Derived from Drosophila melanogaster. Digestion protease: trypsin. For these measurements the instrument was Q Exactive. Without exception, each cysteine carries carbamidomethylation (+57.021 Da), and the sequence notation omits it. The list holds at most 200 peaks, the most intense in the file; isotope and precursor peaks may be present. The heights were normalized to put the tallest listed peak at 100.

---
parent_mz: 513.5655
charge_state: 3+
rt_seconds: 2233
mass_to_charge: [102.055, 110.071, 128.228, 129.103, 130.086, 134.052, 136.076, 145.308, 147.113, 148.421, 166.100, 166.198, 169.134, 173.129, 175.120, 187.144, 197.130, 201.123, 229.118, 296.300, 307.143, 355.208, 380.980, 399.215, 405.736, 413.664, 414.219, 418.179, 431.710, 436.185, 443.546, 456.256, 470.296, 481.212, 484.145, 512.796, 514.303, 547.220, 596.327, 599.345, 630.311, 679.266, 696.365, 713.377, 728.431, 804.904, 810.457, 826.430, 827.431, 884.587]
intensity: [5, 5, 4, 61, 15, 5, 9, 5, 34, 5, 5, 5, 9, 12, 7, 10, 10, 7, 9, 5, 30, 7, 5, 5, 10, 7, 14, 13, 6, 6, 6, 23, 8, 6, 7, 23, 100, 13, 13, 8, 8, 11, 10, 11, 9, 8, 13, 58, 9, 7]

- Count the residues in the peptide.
  Residues: 12.

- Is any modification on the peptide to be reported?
  The answer is yes: oxidation on M7.

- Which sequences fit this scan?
  KIDIENM(ox)DQECK
Posterior probability: 0.99
Close rivals: none close

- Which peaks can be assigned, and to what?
  147.113 -> y1; 307.143 -> y2; 436.185 -> y3; 679.266 -> y5; 413.664 -> y6(2+); 470.296 -> b4; 599.345 -> b5; 713.377 -> b6; 129.103 -> y1-H2O; 130.086 -> y1-NH3; 418.179 -> y3-H2O; 547.220 -> y4-NH3; 696.365 -> b6-NH3; 102.055 -> imm. E

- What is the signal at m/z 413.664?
  Identity of m/z 413.664: y6(2+) - the last 6 residues (MDQECK), charge 2+.

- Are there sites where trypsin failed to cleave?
  1, C-terminal to K1.

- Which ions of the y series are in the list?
  y1, y2, y3, y5 and y6.

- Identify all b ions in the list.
  b4, b5 and b6.